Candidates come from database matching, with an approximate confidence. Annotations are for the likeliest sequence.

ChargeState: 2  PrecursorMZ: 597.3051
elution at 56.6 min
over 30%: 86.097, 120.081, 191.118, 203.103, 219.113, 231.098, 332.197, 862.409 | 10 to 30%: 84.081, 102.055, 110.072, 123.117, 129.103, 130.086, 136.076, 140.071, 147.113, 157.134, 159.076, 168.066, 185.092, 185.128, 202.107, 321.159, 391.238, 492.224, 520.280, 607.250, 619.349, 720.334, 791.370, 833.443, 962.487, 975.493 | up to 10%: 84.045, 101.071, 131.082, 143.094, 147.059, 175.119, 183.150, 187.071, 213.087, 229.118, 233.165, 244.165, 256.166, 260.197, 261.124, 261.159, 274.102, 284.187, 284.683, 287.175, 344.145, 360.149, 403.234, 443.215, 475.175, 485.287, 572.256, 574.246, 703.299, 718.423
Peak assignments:
ion	m/z
b2	219.113
immonium F	120.081
a2	191.118
immonium L/I	86.097
y8	862.409
b3	332.197
y7	791.370
y1	147.113
y1-18	129.103
y5	607.250
y4	492.224
y6	720.334
y2	321.159
int LA	185.128
immonium K-17	84.081
y9	975.493
y1-17	130.086
int LA-28	157.134
int LAA	256.166
b4	403.234
int LD	229.118
int FL-28	233.165
int FL	261.159
Peptide: AFLAALDGNC(+71.04)K [fairly confident]
Elemental formula: C52H84N14O16S
Theoretical neutral mass: 1192.5910 Da
Precursor error: +3.9 ppm
Matched intensity: 52%
Backbone bonds with an ion: 8 of 10
Protein match: hydroxymethylbilane synthase (PBGD, D7FMY2)
Protein positions: 290-300
Measured neutral mass: 1192.596 Da
Order taken from the database: A1-F2, G8-N9

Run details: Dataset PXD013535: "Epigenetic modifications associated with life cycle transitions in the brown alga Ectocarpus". Taxon: Ectocarpus siliculosus. The sample: strain: Ec32; material: histones from isolated nuclei; extract: acid-extracted histones, SDS-PAGE gel band, protease digest. Proteins were cut into peptides with trypsin. Setup: Q Exactive HF-X, HCD.